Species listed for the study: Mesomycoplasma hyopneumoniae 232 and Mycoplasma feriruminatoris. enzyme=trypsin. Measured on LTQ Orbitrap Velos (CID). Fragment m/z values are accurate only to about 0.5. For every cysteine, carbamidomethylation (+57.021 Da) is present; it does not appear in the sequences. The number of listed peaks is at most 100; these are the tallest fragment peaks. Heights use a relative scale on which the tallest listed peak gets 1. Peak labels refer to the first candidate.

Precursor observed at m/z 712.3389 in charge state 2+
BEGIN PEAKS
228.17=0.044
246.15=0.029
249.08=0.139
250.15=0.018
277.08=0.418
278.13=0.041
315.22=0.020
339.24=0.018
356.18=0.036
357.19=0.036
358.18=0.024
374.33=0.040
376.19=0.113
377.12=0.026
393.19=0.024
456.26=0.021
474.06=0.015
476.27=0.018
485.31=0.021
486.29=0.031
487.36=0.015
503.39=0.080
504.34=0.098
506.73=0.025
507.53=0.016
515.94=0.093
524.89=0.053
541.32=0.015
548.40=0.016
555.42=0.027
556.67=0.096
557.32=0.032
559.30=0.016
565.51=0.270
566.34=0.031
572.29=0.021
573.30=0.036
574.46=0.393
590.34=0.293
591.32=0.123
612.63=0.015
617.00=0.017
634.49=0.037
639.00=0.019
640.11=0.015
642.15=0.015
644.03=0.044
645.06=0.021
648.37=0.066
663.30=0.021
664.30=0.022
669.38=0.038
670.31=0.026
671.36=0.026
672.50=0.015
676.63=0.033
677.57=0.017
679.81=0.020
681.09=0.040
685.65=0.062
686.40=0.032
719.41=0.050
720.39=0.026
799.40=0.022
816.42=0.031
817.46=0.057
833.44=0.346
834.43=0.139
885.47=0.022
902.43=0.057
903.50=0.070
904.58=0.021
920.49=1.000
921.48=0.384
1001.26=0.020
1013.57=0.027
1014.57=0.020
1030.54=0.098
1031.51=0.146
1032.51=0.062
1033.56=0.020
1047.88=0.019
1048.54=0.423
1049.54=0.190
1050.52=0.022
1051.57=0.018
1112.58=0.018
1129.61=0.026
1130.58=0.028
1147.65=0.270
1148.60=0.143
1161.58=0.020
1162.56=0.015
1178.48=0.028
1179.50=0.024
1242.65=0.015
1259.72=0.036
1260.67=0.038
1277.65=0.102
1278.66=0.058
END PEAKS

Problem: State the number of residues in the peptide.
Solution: 12 residues long.

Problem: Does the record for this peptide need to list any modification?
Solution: No, nothing to report.

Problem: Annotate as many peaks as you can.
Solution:
246.15  y2 +VK
374.33  y3 +Q
503.39  y4 +E
590.34  y5 +S
719.41  y6 +E
833.44  y7 +N
920.49  y8 +S
1048.54  y9 +Q
524.89  y9(2+)
1147.65  y10 +V
574.46  y10(2+)
277.08  b2 +FE
376.19  b3 +V
504.34  b4 +Q
591.32  b5 +S
834.43  b7 +NE
1050.52  b9 +SE
1178.48  b10 +Q
1277.65  b11 +V
228.17  y2-H2O
485.31  y4-H2O
572.29  y5-H2O
902.43  y8-H2O
1030.54  y9-H2O
1031.51  y9-NH3
515.94  y9-H2O(2+)
1129.61  y10-H2O
1130.58  y10-NH3
565.51  y10-H2O(2+)
817.46  b7-NH3
1260.67  b11-NH3
249.08  a2
377.12  b3 iso1
720.39  y6 iso1
1049.54  y9 iso1
1051.57  b9 iso1
1148.60  y10 iso1
1179.50  b10 iso1
1278.66  b11 iso1

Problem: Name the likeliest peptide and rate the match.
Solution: FEVQSNESEQVK
Match probability: 0.99